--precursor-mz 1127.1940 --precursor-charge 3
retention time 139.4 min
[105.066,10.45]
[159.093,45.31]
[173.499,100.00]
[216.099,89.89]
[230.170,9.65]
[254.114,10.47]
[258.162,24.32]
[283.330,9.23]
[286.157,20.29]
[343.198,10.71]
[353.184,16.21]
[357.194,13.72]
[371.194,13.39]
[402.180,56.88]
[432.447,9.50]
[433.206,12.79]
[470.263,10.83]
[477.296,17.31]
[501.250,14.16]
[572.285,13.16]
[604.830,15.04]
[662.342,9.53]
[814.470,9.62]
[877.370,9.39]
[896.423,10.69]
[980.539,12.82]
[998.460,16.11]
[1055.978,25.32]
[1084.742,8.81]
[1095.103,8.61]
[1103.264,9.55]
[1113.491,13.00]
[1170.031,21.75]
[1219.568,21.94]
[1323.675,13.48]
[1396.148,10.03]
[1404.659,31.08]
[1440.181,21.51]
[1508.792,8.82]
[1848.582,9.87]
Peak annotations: 216.099 [b2]; 402.180 [b3]; 159.093 [W immonium]; 1404.659 [y22(2+)]; 1055.978 [y15(2+)]; 258.162 [int. WV-CO]; 1219.568 [y18(2+)]; 1170.031 [y17(2+)]; 1440.181 [y23(2+)]; 286.157 [int. WV]; 998.460 [y14(2+)]; 604.830 [y7(2+)]; 501.250 [b4]; 357.194 [int. WVA]; 1323.675 [y8]; 371.194 [int. PSSV]; 572.285 [b5]; 1113.491 [y16(2+)]; 980.539 [y5]; 433.206 [y3]; 470.263 [int. PSSVV]; 896.423 [y12-H2O(2+)]; 1396.148 [y22-NH3(2+)]; 662.342 [y8(2+)]
Best match: SQWVAPSSVVLDDEGQNEDDVEK[TMTpro]DEER - 0.99
Error: -1.7 ppm | Backbone bonds with an ion: 13 of 26 | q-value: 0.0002 | Species: Mus musculus | Order not fixed by the main ion series: S1-Q2, P6-V9, E14-D19, V21-E22, K23-D24, E25-R27

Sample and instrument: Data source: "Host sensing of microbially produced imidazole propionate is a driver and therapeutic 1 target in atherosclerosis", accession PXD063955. This sample is of Mus musculus origin. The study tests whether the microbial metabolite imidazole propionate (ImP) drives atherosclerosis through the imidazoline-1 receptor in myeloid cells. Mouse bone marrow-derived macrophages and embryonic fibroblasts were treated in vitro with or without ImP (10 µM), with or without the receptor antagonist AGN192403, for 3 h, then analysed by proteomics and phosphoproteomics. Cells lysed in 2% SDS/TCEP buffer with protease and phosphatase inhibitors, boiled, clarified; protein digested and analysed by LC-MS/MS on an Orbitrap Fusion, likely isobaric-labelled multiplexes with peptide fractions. enzyme=trypsin. Note that the data were acquired on Orbitrap Fusion with HCD fragmentation.